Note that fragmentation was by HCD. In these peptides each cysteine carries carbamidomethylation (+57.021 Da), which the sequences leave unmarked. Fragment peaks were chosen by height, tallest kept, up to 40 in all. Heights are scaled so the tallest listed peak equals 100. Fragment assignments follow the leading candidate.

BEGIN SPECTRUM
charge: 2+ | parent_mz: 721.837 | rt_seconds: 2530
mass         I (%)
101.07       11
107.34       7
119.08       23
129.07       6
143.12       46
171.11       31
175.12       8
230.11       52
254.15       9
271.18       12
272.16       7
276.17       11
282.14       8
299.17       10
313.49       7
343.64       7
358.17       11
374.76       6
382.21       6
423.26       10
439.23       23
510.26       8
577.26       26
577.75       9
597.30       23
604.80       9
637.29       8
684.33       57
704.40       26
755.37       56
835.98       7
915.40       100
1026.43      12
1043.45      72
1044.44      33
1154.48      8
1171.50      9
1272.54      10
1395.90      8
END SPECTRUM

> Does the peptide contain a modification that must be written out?
No, none to report.

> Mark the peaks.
{"175.12": "y1+ +R", "276.17": "y2+ +T", "439.23": "y3+ +Y", "510.26": "y4+ +A", "597.30": "y5+ +S", "684.33": "y6+ +S", "755.37": "y7+ +A", "915.40": "y8+ +C", "1043.45": "y9+ +Q", "1171.50": "y10+ +Q", "171.11": "b2+ +GI", "272.16": "b3+ +T", "1026.43": "y9-NH3+", "1154.48": "y10-NH3+", "577.26": "y10-H2O++", "577.75": "y10-NH3++", "254.15": "b3-H2O+", "382.21": "b4-H2O+", "143.12": "a2+", "230.11": "int. TQ", "358.17": "int. TQQ", "101.07": "immonium Q"}

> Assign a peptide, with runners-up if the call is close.
GITQQCASSAYTR
Match probability: 0.99
Also possible: n/a

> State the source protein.
Basement membrane-specific heparan sulfate proteoglycan core protein (HSPG2, P98160), residues 1329 to 1341.